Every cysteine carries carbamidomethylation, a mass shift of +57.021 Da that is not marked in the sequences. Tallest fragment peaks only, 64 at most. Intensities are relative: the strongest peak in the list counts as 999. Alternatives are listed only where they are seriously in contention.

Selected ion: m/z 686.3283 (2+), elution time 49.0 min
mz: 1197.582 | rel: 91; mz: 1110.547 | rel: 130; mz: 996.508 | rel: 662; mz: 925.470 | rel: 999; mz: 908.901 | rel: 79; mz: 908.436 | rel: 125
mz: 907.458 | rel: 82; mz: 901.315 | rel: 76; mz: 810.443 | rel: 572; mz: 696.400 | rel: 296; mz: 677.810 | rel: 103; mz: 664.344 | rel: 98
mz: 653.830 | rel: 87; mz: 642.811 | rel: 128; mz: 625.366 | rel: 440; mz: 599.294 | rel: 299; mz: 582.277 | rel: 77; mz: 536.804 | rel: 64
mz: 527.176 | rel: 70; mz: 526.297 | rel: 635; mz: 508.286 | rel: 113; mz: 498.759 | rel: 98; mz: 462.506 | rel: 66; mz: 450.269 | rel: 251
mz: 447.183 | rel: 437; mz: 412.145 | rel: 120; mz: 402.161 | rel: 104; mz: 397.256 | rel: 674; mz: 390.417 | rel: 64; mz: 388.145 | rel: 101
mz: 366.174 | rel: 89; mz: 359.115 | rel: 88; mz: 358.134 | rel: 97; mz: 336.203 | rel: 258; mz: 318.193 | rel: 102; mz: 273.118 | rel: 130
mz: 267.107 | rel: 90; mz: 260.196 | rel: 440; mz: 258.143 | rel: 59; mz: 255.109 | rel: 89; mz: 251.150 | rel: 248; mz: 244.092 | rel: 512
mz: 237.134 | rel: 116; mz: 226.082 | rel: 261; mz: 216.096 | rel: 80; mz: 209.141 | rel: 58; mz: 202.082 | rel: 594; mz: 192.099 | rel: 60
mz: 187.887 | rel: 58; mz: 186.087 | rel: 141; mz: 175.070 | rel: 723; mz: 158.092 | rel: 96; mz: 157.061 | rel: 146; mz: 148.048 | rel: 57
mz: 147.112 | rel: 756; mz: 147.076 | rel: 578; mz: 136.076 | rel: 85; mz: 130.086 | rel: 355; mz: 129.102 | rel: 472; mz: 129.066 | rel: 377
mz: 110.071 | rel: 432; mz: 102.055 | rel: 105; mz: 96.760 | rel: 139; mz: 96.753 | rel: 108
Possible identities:
1. SSSNADNAVEHIK - 99%
Calculated mass: 1370.6426 Da | Error: -0.4 ppm | Explained intensity: 80% | Bonds covered: 12 of 12 | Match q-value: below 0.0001
Matched peaks:
102.06	imm E
110.07	imm H
129.10	y1-H2O
130.09	y1-NH3
147.08	a2
147.11	y1
157.06	b2-H2O
158.09	int. NA-CO
175.07	b2
186.09	int. NA
202.08	int. SN
244.09	b3-H2O
251.15	int. HI
255.11	int. SNA-H2O
260.20	y2
267.11	int. EH
273.12	int. SNA
358.13	b4-H2O
359.12	b4-NH3
366.17	int. VEH
388.15	int. SNAD
397.26	y3
447.18	b5
498.76	y9++
508.29	y4-H2O
526.30	y4
599.29	y11++
625.37	y5
642.81	y12++
677.81	precursor-NH3++
696.40	y6
810.44	y7
907.46	y8-H2O
908.44	y8-NH3
925.47	y8
996.51	y9
1110.55	y10
1197.58	y11

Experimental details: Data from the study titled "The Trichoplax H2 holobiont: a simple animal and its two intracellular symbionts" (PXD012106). Material from Trichoplax sp. H2 was analysed. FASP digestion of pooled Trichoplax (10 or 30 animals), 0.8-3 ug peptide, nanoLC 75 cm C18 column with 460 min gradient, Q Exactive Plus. Sample conditions: material: whole animals. Digest: trypsin. The experiment used HCD for fragmentation.